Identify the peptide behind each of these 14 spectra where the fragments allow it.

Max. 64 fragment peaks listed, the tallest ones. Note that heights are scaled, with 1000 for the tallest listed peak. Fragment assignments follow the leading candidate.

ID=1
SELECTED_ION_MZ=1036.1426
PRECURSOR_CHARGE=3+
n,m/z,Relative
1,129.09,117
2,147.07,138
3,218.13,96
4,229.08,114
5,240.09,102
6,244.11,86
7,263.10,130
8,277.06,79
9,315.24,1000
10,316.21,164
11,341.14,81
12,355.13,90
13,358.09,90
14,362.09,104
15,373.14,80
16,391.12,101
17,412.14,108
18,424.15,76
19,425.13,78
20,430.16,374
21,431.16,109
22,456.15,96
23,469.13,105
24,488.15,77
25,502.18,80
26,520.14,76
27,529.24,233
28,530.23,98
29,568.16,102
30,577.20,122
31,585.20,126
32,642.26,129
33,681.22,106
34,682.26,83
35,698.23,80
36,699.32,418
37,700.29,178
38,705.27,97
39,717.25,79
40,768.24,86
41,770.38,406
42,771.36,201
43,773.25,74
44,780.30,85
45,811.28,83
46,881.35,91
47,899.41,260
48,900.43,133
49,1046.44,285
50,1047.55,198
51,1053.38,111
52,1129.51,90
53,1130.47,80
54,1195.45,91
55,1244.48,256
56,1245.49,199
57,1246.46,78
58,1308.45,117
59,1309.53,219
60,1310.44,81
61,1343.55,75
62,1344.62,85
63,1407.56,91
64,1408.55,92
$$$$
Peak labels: 147.07 = y1, 218.13 = y2, 240.09 = b2-H2O, 315.24 = y3, 355.13 = b3-H2O, 373.14 = b3, 412.14 = y4-H2O, 430.16 = y4, 431.16 = y4 13C, 502.18 = b4-H2O, 520.14 = b4, 529.24 = y5, 530.23 = y5 13C, 642.26 = y6, 699.32 = y7, 700.29 = y7 13C, 717.25 = b6-H2O, 770.38 = y8, 771.36 = y8 13C, 881.35 = y9-H2O, 899.41 = y9, 900.43 = y9 13C, 1046.44 = y10, 1047.55 = y10 13C, 1053.38 = b9, 1195.45 = b11, 1308.45 = y12, 1309.53 = b12, 1310.44 = b12 13C, 1407.56 = y13, 1408.55 = y13 13C
Peptide call: EKDFNTGFNAANNEFVDM(+15.99)FEAGIVDPAK
Confidence: 99%
Backbone bonds with an ion: 17 of 27

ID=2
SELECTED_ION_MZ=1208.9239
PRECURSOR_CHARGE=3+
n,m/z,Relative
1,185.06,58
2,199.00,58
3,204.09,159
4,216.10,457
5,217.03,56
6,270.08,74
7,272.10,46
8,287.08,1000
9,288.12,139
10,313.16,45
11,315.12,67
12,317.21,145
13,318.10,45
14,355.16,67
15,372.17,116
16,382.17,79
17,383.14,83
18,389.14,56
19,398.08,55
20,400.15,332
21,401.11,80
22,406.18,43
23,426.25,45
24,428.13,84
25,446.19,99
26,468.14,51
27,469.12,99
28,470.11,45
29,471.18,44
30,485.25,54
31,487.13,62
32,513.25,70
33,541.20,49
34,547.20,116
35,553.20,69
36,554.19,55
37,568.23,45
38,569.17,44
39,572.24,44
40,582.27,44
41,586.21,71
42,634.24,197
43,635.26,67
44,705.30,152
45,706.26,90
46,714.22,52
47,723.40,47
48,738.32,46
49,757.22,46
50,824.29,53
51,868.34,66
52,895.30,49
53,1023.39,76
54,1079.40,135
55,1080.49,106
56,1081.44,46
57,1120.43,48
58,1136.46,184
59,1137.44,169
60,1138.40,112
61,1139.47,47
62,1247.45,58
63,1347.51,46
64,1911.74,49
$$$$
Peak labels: 199.00 = b2-NH3, 204.09 = y2, 216.10 = b2, 270.08 = b3-NH3, 287.08 = b3, 317.21 = y3, 372.17 = a4, 382.17 = b4-H2O, 383.14 = b4-NH3, 400.15 = b4, 401.11 = b4 13C, 428.13 = y4-H2O, 446.19 = y4, 485.25 = a5, 513.25 = b5, 547.20 = y5, 634.24 = y6, 635.26 = y6 13C, 705.30 = y7, 706.26 = y7 13C, 738.32 = b8-H2O, 868.34 = y8, 1079.40 = y10, 1136.46 = y11, 1247.45 = y12-NH3
Peptide call: SQALIDGAATAVYNKFPYTTTM(+15.99)QGPNYASTEIGK
Confidence: 90%
Backbone bonds with an ion: 13 of 33

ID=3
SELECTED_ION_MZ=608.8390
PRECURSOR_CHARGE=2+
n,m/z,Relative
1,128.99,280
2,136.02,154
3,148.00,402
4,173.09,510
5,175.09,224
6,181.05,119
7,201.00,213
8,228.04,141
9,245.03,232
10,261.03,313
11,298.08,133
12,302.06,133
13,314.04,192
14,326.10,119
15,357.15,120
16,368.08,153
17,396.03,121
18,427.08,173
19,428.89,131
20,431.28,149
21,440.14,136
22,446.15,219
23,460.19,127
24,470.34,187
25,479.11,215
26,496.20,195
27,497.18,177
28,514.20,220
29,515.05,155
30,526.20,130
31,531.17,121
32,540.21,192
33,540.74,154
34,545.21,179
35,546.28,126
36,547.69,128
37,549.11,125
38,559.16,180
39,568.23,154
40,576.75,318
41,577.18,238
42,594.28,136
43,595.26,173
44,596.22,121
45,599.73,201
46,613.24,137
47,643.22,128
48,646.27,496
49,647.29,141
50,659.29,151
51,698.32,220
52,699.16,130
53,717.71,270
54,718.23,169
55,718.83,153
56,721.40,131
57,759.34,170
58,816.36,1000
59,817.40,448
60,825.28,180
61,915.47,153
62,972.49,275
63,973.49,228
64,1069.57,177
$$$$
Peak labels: 175.09 = y1, 245.03 = b2, 302.06 = b3, 440.14 = b5-H2O, 446.15 = y4, 559.16 = y5, 599.73 = precursor-H2O^2, 646.27 = y6, 647.29 = y6 13C, 759.34 = y7, 816.36 = y8, 817.40 = y8 13C, 915.47 = y9, 972.49 = y10, 1069.57 = y11
Peptide call: M(+15.99)PGVGISIGLTR
Confidence: 99%
Backbone bonds with an ion: 9 of 11

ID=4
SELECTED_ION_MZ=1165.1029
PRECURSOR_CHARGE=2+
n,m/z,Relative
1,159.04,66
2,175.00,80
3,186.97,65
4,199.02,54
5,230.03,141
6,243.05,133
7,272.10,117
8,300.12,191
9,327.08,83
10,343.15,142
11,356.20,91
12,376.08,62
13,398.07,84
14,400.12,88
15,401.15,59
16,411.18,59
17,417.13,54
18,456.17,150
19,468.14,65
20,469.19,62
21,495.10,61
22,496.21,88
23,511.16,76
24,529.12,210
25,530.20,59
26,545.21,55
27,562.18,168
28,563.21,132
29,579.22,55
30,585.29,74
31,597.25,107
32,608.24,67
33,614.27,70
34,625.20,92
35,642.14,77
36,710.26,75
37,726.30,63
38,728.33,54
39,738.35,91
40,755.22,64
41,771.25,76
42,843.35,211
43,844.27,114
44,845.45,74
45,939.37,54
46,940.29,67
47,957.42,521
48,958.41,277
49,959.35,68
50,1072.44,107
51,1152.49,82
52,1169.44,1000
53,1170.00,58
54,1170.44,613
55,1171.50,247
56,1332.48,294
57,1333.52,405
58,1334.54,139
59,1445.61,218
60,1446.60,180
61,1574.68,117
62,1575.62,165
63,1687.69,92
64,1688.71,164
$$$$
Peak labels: 159.04 = Imm-W, 175.00 = y1, 272.10 = a2, 300.12 = b2, 376.08 = y3, 401.15 = b3, 511.16 = b4-H2O, 529.12 = b4, 530.20 = b4 13C, 545.21 = y4-NH3, 562.18 = y4, 585.29 = y10^2, 614.27 = a5, 625.20 = b5-NH3, 642.14 = b5, 728.33 = y6-H2O, 738.35 = b6-NH3, 755.22 = b6, 843.35 = y7, 844.27 = y7 13C, 939.37 = y8-H2O, 940.29 = y8-NH3, 957.42 = y8, 958.41 = y8 13C, 1072.44 = y9, 1152.49 = y10-NH3, 1169.44 = y10, 1332.48 = y11, 1445.61 = y12, 1446.60 = y12 13C, 1574.68 = y13, 1687.69 = y14
Peptide call: LWTQIIELYPDNPAIWSNR
Confidence: 99%
Backbone bonds with an ion: 14 of 18

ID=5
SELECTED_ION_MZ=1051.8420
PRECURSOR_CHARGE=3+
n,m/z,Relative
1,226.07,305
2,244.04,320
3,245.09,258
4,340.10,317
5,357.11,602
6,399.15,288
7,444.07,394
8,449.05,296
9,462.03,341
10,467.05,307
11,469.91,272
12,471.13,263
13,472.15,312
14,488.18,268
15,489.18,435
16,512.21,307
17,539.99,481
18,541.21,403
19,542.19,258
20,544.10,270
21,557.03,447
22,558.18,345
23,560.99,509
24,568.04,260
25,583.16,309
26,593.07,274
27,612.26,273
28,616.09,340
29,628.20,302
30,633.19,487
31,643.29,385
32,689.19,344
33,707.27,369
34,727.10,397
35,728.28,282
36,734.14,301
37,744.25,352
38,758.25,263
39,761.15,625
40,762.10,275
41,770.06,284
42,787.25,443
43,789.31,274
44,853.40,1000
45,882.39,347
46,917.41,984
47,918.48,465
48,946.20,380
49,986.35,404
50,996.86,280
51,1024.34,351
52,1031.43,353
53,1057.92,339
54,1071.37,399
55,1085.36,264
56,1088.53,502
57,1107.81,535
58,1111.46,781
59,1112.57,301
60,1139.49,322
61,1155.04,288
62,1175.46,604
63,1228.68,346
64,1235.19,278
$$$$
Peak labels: 244.04 = b2, 357.11 = b3, 488.18 = b4, 489.18 = y5, 707.27 = y7, 787.25 = b7-H2O, 917.41 = y9, 918.48 = y9 13C, 1031.43 = y10, 1088.53 = y11, 1139.49 = y23^2, 1175.46 = y12 or y24^2
Peptide call: QDIMSMVAPAGPM(+15.99)YQAGTLSGNPLAM(+15.99)TAGIK
Confidence: 80%
Competing matches: QDIMSM(+15.99)VAPAGPMYQAGTLSGNPLAM(+15.99)TAGIK (prob. 10%)

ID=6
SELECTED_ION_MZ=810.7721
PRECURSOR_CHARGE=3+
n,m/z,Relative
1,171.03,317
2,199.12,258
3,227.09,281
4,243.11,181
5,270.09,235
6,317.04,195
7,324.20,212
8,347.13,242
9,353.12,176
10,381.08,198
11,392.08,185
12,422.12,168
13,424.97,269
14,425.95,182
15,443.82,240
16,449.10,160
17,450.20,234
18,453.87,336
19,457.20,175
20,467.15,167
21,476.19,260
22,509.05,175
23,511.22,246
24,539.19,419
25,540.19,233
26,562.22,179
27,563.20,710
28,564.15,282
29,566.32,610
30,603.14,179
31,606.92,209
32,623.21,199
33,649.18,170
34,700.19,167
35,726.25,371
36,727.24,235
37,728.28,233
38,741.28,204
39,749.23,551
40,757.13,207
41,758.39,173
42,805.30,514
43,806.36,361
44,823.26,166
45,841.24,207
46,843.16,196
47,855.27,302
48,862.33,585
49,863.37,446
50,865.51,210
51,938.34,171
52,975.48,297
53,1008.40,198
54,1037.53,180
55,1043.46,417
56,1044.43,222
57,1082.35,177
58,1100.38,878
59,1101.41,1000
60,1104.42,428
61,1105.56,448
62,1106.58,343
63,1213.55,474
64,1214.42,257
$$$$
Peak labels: 171.03 = b2, 243.11 = y2-NH3, 347.13 = y3, 450.20 = b5-H2O, 476.19 = y4, 511.22 = a6, 539.19 = b6, 563.20 = y5, 564.15 = y5 13C, 726.25 = y6, 749.23 = b8, 841.24 = y15^2, 855.27 = y7, 862.33 = b9, 938.34 = y8-H2O, 975.48 = b10, 1043.46 = y9, 1044.43 = y9 13C, 1082.35 = y10-H2O, 1100.38 = y10, 1104.42 = b11, 1213.55 = y11, 1214.42 = y11 13C
Peptide call: IGEPAAPILLEILGSTEYSESIK
Confidence: 99%
Backbone bonds with an ion: 14 of 22

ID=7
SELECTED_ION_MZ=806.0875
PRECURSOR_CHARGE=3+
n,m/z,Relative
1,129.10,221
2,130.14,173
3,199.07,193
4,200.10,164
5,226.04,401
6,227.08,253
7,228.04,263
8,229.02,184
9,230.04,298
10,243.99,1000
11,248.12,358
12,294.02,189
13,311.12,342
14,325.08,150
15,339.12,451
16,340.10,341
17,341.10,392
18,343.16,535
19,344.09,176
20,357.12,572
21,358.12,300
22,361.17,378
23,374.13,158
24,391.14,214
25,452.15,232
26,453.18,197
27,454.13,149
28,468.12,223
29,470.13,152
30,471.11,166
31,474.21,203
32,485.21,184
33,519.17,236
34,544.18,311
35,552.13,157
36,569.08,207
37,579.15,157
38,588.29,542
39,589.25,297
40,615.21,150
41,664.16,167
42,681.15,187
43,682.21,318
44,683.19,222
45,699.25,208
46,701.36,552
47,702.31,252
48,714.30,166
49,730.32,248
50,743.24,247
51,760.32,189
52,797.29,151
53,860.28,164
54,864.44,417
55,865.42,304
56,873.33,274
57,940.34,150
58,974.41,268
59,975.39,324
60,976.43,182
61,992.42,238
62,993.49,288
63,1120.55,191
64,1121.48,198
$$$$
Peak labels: 226.04 = b2-H2O, 230.04 = y2-H2O, 243.99 = b2, 248.12 = y2, 339.12 = b3-H2O, 343.16 = y3-H2O, 357.12 = b3, 361.17 = y3, 452.15 = b4-H2O, 470.13 = b4, 474.21 = y4, 588.29 = y5, 682.21 = y11^2 or b6-NH3, 699.25 = b6, 701.36 = y6, 702.31 = y6 13C, 864.44 = y7, 940.34 = b8, 974.41 = y16^2 or y8-H2O, 992.42 = y8, 1120.55 = y9
Peptide call: ENIINDLQNNQQQYLNILTK
Confidence: 99%
Backbone bonds with an ion: 13 of 19

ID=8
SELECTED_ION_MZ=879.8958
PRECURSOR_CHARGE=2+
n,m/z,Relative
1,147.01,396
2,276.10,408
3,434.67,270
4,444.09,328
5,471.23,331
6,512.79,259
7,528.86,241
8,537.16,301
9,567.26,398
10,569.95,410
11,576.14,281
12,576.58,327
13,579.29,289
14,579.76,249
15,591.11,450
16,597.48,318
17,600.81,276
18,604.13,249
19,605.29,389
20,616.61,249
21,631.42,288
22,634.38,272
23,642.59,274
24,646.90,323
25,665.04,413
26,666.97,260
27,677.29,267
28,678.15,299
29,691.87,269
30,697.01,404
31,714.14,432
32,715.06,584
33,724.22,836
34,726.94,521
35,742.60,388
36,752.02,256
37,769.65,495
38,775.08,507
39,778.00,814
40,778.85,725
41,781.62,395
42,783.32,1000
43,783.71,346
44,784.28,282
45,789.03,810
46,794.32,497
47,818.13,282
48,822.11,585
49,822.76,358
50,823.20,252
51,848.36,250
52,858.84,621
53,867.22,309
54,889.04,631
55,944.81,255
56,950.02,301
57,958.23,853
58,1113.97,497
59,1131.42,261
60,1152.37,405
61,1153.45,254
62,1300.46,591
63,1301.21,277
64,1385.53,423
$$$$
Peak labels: 147.01 = y1, 276.10 = y2, 715.06 = y11^2, 822.76 = y13^2, 1152.37 = b9, 1153.45 = b9 13C
Peptide call: DQSREEYDEFLAEK
Confidence: 90%
Backbone bonds with an ion: 5 of 13

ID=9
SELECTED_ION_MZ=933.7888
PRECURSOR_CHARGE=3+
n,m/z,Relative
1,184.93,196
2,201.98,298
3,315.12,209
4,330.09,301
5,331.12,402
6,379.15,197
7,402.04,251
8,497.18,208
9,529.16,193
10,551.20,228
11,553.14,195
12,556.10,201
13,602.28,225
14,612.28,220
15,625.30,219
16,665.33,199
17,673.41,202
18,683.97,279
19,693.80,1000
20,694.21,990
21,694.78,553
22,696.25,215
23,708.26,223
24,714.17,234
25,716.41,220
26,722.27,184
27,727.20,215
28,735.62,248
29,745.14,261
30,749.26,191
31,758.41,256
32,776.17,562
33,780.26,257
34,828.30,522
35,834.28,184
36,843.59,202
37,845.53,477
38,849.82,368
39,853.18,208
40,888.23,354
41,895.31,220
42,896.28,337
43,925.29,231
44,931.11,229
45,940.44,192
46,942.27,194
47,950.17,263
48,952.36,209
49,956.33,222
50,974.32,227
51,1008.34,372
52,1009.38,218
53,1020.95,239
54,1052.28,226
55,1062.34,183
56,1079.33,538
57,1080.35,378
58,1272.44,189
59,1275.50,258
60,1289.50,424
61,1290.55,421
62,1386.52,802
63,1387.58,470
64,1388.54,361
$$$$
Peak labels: 184.93 = b2-NH3, 201.98 = b2, 331.12 = b3, 402.04 = b4, 551.20 = y5, 665.33 = y6, 693.80 = y13^2, 727.20 = b7-H2O, 745.14 = b7, 780.26 = y7, 895.31 = y8, 896.28 = b17^2, 956.33 = b9-NH3, 1008.34 = y9, 1009.38 = y9 13C, 1062.34 = y10-NH3, 1079.33 = y10, 1080.35 = y10 13C, 1289.50 = y12, 1290.55 = y12 13C, 1386.52 = y13, 1387.58 = y13 13C
Peptide call: SNEAEITVEVVNQPPIAIDDNDSTTK
Confidence: 90%
Backbone bonds with an ion: 12 of 25

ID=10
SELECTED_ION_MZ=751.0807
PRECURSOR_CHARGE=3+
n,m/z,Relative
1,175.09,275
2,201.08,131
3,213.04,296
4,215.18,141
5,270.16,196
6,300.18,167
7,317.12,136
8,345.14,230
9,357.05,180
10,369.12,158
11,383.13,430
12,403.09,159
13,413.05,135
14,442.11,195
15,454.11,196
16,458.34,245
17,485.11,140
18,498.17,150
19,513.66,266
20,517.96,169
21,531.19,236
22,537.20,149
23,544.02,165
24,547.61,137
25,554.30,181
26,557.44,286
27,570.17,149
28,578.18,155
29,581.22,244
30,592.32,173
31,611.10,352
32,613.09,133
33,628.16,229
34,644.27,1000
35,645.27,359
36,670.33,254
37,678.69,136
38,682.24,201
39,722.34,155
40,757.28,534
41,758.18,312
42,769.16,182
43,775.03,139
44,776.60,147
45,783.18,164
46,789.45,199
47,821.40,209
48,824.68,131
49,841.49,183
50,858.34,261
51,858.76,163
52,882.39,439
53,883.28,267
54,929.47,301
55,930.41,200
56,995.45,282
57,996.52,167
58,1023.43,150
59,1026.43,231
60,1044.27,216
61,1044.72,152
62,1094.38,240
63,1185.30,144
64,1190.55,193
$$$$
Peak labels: 175.09 = y1, 270.16 = y2-H2O, 345.14 = y3, 454.11 = b5, 570.17 = y5-NH3 or y11-H2O^2, 644.27 = y6, 645.27 = y6 13C, 682.24 = b7, 757.28 = y7, 758.18 = y7 13C, 858.34 = y8, 882.39 = b9, 883.28 = b9 13C, 929.47 = y9, 930.41 = y9 13C, 995.45 = b10, 996.52 = b10 13C, 1026.43 = y10-H2O
Peptide call: APDAVVESLLVLDATLGQNGLR
Confidence: 98%
Backbone bonds with an ion: 10 of 21

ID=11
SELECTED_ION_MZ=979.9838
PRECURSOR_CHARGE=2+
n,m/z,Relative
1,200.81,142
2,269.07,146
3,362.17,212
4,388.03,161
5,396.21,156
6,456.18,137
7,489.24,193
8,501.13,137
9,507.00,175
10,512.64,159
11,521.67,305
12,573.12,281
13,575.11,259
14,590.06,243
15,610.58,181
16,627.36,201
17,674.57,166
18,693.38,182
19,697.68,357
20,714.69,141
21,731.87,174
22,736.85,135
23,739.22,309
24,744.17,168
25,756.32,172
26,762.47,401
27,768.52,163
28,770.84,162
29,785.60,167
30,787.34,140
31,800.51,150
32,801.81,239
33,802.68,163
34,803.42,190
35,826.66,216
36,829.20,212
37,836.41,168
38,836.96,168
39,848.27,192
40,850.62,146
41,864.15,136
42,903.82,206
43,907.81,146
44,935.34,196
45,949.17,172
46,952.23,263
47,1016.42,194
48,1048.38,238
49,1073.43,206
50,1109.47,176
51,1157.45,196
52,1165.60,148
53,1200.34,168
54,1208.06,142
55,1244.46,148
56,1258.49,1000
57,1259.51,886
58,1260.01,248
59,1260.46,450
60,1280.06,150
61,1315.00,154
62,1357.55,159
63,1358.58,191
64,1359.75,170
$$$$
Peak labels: 200.81 = b2, 388.03 = y3, 501.13 = b5, 848.27 = y7, 935.34 = y8, 1048.38 = y9, 1258.49 = y11, 1259.51 = y11 13C, 1357.55 = y12
Peptide call: ISDGQTVPILSGC(+57.02)ENVNR
Confidence: 90%
Backbone bonds with an ion: 8 of 17

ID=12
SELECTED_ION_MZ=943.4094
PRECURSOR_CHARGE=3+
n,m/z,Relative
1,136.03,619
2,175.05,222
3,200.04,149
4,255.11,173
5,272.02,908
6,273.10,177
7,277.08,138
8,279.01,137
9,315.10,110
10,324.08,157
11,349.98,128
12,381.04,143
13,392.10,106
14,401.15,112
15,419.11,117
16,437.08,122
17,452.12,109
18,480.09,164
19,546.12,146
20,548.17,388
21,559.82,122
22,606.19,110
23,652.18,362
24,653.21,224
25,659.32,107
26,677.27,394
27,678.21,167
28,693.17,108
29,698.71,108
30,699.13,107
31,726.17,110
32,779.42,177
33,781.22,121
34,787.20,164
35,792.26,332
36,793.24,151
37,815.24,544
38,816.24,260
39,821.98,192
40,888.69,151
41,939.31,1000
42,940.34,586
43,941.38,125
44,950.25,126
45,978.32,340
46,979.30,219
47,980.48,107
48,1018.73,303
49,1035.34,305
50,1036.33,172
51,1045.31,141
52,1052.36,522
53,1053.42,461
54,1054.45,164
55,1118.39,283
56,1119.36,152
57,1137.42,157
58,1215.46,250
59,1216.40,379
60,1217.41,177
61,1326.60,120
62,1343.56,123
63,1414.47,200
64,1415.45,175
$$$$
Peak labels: 136.03 = Imm-Y, 175.05 = y1, 255.11 = y2-NH3, 272.02 = y2, 324.08 = b3, 381.04 = b4, 401.15 = y3, 452.12 = a5, 480.09 = b5, 548.17 = y4, 652.18 = b7, 659.32 = y5-H2O, 677.27 = y5, 678.21 = y5 13C, 792.26 = y6, 793.24 = y6 13C, 815.24 = b8, 816.24 = b8 13C, 939.31 = y7, 940.34 = y7 13C, 978.32 = b9, 979.30 = b9 13C, 1018.73 = b18^2, 1035.34 = b10, 1036.33 = b10 13C, 1052.36 = y8, 1118.39 = b11-H2O, 1119.36 = b11-H2O 13C, 1137.42 = y18-H2O^2, 1215.46 = y9, 1326.60 = y10-NH3, 1343.56 = y10, 1414.47 = b13, 1415.45 = b13 13C
Peptide call: DHAGVGDYYGTYDAQYIFDEFEPR
Confidence: 99%
Backbone bonds with an ion: 18 of 23

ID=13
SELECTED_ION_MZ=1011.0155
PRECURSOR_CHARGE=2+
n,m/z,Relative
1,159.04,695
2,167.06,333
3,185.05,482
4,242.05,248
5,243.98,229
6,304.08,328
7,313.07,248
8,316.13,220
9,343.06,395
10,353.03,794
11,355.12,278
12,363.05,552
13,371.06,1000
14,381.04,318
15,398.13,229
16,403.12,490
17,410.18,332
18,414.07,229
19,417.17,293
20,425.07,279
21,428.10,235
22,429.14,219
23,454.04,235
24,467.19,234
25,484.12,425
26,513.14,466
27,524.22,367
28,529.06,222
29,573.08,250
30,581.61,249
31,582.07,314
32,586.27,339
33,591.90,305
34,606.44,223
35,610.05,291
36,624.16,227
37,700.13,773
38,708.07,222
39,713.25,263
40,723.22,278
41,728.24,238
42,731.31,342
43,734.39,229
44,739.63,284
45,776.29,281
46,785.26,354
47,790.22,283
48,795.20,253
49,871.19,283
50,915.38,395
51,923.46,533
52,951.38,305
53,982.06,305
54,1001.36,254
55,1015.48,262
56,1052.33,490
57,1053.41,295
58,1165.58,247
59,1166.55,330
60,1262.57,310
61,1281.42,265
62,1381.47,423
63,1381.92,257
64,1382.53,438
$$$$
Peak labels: 159.04 = Imm-W, 313.07 = a4, 428.10 = y4-H2O, 713.25 = a7, 723.22 = b7-H2O, 776.29 = y7-H2O, 923.46 = y8, 951.38 = b9-H2O, 1052.33 = y9, 1053.41 = y9 13C, 1165.58 = y10, 1381.47 = y12
Peptide call: GVPSWLTDLEENSFSLVK
Confidence: 90%
Backbone bonds with an ion: 4 of 17

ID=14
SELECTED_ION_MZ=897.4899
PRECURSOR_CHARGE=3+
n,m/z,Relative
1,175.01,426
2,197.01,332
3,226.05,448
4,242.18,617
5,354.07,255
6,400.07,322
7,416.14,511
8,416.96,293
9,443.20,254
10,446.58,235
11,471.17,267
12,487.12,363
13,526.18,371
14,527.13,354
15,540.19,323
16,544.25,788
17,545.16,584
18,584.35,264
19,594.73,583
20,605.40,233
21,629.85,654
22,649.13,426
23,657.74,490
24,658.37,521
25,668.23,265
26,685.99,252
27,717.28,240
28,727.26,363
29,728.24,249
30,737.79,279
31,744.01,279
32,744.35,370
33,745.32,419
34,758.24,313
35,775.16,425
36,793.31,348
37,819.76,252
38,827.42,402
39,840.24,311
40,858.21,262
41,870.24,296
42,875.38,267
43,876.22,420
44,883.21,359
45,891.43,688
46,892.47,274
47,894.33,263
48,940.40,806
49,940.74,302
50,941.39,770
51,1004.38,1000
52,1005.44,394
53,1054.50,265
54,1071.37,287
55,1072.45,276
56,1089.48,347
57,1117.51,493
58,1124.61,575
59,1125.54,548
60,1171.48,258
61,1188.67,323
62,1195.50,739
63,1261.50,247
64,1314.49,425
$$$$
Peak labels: 175.01 = y1, 242.18 = b2, 416.14 = y3, 487.12 = b5, 526.18 = y4-H2O, 544.25 = y4, 594.73 = y10^2 or b12^2, 657.74 = b14-H2O^2, 744.35 = y6, 875.38 = b9-H2O, 891.43 = y7, 892.47 = y7 13C, 1004.38 = y8, 1005.44 = y8 13C, 1089.48 = b11, 1117.51 = y9, 1171.48 = b12-NH3 or y10-NH3, 1188.67 = y10
Peptide call: QLSGTSFATPVVSGVAALLM(+15.99)SLQLQR
Confidence: 99%
Backbone bonds with an ion: 11 of 25

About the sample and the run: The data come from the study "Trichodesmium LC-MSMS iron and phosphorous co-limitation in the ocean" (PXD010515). This one is from Trichodesmium erythraeum IMS101. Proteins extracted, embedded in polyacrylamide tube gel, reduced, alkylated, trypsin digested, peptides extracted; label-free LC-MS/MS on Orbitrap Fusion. The proteins underwent trypsin digestion. Mass spectrometer used: Orbitrap Fusion. Low-resolution MS/MS; allow 0.5 m/z on fragment masses.